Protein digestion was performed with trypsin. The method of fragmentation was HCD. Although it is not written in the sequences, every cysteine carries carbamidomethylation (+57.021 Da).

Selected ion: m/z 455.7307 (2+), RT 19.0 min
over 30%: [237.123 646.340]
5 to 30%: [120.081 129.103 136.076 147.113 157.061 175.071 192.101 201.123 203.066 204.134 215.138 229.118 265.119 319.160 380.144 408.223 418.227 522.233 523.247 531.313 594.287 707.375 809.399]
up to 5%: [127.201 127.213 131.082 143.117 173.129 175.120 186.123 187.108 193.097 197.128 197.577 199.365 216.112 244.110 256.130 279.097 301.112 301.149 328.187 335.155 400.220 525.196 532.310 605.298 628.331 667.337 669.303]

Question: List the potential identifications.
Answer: TYDLVDGK
Estimated confidence: firm, 99%
Other candidates: -

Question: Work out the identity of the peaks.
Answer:
m/z 129.103: y1-18
m/z 136.076: Y immonium
m/z 147.113: y1
m/z 186.123: y2-18
m/z 187.108: y2-17
m/z 201.123: internal DL-28
m/z 204.134: y2
m/z 229.118: internal DL
m/z 237.123: a2
m/z 265.119: b2
m/z 279.097: internal YD
m/z 301.149: y3-18
m/z 319.160: y3
m/z 328.187: internal DLV
m/z 380.144: b3
m/z 400.220: y4-18
m/z 418.227: y4
m/z 531.313: y5
m/z 628.331: y6-18
m/z 646.340: y6
m/z 809.399: y7
Looks chimeric with: SDIADNFK, 2+, precursor 455.22. Ions: b2 203.066, y3 408.223, y4 523.247, y5 594.287, y6 707.375